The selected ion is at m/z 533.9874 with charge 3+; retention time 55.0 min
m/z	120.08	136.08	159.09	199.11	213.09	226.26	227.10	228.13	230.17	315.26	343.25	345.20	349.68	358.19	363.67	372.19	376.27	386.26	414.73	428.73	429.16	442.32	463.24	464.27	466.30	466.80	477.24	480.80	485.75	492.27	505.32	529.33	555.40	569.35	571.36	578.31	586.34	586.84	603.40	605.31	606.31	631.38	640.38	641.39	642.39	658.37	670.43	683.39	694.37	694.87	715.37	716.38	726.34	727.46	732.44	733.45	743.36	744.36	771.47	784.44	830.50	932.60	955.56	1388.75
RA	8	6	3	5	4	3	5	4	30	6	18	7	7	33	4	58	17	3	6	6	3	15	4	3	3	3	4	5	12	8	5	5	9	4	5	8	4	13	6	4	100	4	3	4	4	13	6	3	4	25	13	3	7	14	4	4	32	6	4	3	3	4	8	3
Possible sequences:
1. (tmt)-IWEIPEGGLK(tmt), fairly confident
Precursor error: -2.1 ppm
Matched intensity: 16%
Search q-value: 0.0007
Protein: Coronin-2B (CORO2B, Q9UQ03)
Position in protein: 114-123
Species: Homo sapiens
Observed mass: 1598.940 Da
Residues whose order the peaks leave open: I4-P5, G7-L9
Assignments:
230.17 whole tag
343.25 b1
376.27 y1
658.37 b3
315.26 a1
603.40 y4
529.33 b2
732.44 y5
159.09 imm W

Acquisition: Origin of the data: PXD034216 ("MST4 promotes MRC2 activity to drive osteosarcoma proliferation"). Derived from Homo sapiens. Digestion protease: trypsin. Which instrument and fragmentation? Orbitrap Fusion and HCD.